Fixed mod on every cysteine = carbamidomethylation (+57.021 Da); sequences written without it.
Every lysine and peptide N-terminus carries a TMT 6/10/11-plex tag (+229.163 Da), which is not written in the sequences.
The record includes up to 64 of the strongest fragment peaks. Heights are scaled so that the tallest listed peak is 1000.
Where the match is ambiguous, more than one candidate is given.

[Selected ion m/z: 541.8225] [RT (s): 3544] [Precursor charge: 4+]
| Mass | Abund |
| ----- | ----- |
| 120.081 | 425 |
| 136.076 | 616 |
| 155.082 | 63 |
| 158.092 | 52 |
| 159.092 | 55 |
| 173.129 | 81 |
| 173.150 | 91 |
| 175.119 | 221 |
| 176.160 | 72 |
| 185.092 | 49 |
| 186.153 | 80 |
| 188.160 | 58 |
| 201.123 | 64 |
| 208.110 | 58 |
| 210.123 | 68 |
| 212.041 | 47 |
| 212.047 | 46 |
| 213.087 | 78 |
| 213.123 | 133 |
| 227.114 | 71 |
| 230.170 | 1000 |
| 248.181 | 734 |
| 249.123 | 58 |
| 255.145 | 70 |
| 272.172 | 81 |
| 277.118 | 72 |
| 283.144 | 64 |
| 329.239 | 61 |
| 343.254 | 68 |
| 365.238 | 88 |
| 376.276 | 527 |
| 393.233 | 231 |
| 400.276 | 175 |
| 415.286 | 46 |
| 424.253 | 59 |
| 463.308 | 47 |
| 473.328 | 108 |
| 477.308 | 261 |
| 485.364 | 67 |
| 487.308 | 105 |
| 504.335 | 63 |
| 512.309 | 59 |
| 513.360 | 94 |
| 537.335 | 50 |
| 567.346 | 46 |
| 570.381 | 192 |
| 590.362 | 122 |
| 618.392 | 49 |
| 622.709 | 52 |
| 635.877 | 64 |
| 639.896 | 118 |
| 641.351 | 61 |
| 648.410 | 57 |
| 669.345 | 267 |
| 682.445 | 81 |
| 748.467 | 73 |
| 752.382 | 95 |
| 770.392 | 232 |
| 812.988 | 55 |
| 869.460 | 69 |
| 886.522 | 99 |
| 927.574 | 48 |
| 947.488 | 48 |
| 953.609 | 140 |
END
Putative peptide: YFETVVSRPGLGKPR
ID confidence: confident
Could also be: n/a
Formula: C94[13C]8H164N24[15N]2O25 | Calculated mass: 2163.2570 Da | Explained intensity: 60% | Bond coverage: 9 of 14 | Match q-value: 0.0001 | Protein: MHC class I heavy chain (H2-D1, Q95457) | Precursor neutral mass: 2163.261 Da | Order taken from the database: V6-R8, P9-G10, L11-K13
Fragment matches: imm. F 120.08, imm. Y 136.08, internal PG 155.08, y1-NH3 158.09, internal TV-CO 173.13, y1 175.12, internal TV 201.12, whole tag 230.17, internal FE-CO 249.12, y2-NH3 255.15, y2 272.17, internal FE 277.12, a1 365.24, b1 393.23, y5++ 400.28, internal GK 415.29, y7++ 477.31, a2 512.31, y9-NH3++ 590.36, y10-NH3++ 639.90, a3 641.35, y10++ 648.41, b3 669.35, internal PGLGK 682.45, y12++ 748.47, b4-H2O 752.38, b4 770.39, y13++ 812.99, b5 869.46, y14++ 886.52, y7 953.61

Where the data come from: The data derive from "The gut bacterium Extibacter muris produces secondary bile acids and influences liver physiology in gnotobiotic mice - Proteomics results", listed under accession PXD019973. Organism of origin: Mus musculus. Conditions of this sample: material: liver. Digestion: trypsin. Acquired on Q Exactive HF.